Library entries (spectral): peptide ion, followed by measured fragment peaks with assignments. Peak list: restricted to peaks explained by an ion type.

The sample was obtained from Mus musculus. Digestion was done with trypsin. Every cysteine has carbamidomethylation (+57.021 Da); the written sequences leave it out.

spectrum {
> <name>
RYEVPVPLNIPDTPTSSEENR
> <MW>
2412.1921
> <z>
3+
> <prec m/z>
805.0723
M/Z	RelativeIntensity (%)	label
175.119	7.4	y1
183.149	8.4	int PL-CO
211.144	9.6	int PL
213.087	16.8	int PD
314.134	15.5	int PDT
325.187	56.2	int PLN
421.231	10.9	b7(2+)
438.271	8.9	int PLNI
501.728	8.4	y9-H2O(2+)
548.283	13.1	b4
591.338	11.1	b10(2+)
607.767	7.8	y11-H2O(2+)
616.773	20.2	y11(2+)
716.410	15.3	a6
721.309	6.6	y6
744.403	92.8	b6
919.410	37.7	y8
954.541	13.1	b8
1020.458	27.1	y9
1068.579	55.9	b9
1135.483	9.1	y10
1153.673	29.8	a10
1181.668	19.3	b10
1214.526	6.6	y11-H2O
1232.538	100.0	y11
}
ID confidence: 0.99